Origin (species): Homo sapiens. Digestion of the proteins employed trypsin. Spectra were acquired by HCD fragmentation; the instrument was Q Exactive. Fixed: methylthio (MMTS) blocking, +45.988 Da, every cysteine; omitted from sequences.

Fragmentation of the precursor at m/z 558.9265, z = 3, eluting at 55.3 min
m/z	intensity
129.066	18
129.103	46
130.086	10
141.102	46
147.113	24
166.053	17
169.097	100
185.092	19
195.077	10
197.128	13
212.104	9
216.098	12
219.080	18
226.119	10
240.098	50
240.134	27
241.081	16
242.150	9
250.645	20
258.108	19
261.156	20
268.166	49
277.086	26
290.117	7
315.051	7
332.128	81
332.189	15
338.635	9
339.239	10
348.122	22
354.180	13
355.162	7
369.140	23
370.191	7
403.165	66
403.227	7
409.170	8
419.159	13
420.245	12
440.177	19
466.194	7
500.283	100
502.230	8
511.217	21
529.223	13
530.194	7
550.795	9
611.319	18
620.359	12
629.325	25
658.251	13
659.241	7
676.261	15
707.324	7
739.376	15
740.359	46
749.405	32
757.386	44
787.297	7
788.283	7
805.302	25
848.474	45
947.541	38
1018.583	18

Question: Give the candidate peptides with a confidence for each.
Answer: {"EQEAAM(ox)EIQEPAANK": "99%"}

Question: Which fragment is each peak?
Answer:
- y1 +K, 147.113
- y2 +N, 261.156
- y3 +A, 332.189
- y4 +A, 403.227
- y5 +P, 500.283
- y5^2+, 250.645
- y6 +E, 629.325
- y7 +Q, 757.386
- b2 +EQ, 258.108
- b5 +EAA, 529.223
- b6 +M(ox), 676.261
- b7 +E, 805.302
- y1-H2O, 129.103
- y1-NH3, 130.086
- y6-H2O, 611.319
- y7-H2O, 739.376
- y7-NH3, 740.359
- y7-H2O^2+, 370.191
- b2-H2O, 240.098
- b2-NH3, 241.081
- b3-H2O, 369.140
- b4-H2O, 440.177
- b5-H2O, 511.217
- b6-H2O, 658.251
- b7-H2O, 787.297
- b7-NH3, 788.283
- internal-PA-CO, 141.102
- internal-PA, 169.097
- internal-AM(ox), 219.080
- internal-PAA, 240.134
- internal-IQ, 242.150
- internal-M(ox)E, 277.086
- internal-AAM(ox), 290.117
- internal-AM(ox)E, 348.122
- internal-PAAN, 354.180
- internal-QEP, 355.162
- internal-EAAM(ox), 419.159